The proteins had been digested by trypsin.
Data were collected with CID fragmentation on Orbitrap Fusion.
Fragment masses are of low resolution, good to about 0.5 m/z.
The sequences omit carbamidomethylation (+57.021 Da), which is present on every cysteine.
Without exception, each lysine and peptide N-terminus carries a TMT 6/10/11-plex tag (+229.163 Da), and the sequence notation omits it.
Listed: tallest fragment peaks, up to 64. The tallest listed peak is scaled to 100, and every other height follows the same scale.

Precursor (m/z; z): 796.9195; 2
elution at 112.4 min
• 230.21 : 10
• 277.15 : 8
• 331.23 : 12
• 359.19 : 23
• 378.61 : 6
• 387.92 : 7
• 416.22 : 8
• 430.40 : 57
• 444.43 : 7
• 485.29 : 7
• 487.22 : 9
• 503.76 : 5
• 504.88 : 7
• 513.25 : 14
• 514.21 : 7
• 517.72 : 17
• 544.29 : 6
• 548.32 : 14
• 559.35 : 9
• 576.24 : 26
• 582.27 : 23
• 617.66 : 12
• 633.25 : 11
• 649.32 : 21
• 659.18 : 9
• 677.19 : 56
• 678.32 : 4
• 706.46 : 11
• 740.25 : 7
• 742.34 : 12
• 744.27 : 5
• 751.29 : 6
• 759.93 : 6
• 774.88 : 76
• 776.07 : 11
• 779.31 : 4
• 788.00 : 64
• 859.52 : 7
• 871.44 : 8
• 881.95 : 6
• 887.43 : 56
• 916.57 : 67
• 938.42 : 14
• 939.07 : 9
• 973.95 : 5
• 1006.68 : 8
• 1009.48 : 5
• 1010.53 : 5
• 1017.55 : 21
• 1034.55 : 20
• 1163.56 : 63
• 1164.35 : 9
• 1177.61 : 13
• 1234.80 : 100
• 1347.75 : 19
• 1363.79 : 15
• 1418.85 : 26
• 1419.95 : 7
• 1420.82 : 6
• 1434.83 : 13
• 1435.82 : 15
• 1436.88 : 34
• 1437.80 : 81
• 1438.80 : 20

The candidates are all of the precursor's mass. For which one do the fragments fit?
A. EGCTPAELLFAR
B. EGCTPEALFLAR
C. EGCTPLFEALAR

Candidate C: EGCTPLFEALAR. Match counts for b and y ions: 12 for A, 12 for B and 17 for C.

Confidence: near certain, 99%
Interpreted peaks: 430.40 is y4 | 559.35 is y5 | 706.46 is y6 | 916.57 is y8 | 1017.55 is y9 | 1177.61 is y10 | 416.22 is b2 | 576.24 is b3 | 677.19 is b4 | 887.43 is b6 | 1034.55 is b7 | 1163.56 is b8 | 1347.75 is b10 | 1418.85 is b11 | 659.18 is b4-18 | 331.23 is a1 | 548.32 is a3 | 649.32 is a4 | 859.52 is a6 | 359.19 is b1 or y3 | 1234.80 is y11 or b9 | 788.00 is prec-18^2+ | 678.32 is b4 13C | 1419.95 is b11 13C